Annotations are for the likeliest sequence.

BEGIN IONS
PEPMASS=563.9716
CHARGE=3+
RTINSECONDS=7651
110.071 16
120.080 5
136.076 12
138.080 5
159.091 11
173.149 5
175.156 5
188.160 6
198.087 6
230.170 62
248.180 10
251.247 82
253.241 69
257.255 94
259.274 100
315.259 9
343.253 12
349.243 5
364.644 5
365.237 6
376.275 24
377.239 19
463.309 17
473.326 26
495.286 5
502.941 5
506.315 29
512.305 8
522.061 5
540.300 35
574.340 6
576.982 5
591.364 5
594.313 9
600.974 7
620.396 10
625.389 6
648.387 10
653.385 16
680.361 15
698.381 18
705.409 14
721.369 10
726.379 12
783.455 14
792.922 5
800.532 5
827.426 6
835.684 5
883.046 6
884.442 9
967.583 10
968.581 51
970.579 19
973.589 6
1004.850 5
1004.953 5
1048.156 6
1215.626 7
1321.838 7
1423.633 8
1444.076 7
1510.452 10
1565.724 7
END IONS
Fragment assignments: 376.275 = y1 +K[TMT6plex], 463.309 = y2 +S, 591.364 = y3 +Q, 648.387 = y4 +G, 705.409 = y5 +G, 377.239 = b1 +[TMT6plex]-F, 540.300 = b2 +Y, 726.379 = b3 +W, 827.426 = b4 +T, 884.442 = b5 +G, 574.340 = y3-NH3, 349.243 = a1, 512.305 = a2, 698.381 = a3, 120.080 = F immonium, 136.076 = Y immonium, 159.091 = W immonium, 230.170 = intact tag
ID: [TMT6plex]-FYWTGTGGQSK[TMT6plex] (confidence 99%)
Elemental formula: C73[13C]8H118N16[15N]2O21
Monoisotopic mass: 1688.8928 Da
Precursor error: +0.1 ppm
Matched intensity: 27%
Protein match: Fibrillin 1 (MGAL_10B036187, A0A8B6GUZ8)
Organism: Mytilus galloprovincialis
Observed mass: 1688.893 Da

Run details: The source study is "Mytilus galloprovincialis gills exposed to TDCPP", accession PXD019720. The sample was obtained from Mytilus galloprovincialis. The sample: run type: fraction series; material: gills; mixed conditions: control, solvent control (acetone) and TDCPP 10 µg/L at 7 and 28 days; extract: high pH reversed-phase peptide fraction; fraction: fraction 8. The proteins had been digested by trypsin. Instrument for these spectra: LTQ Orbitrap Elite.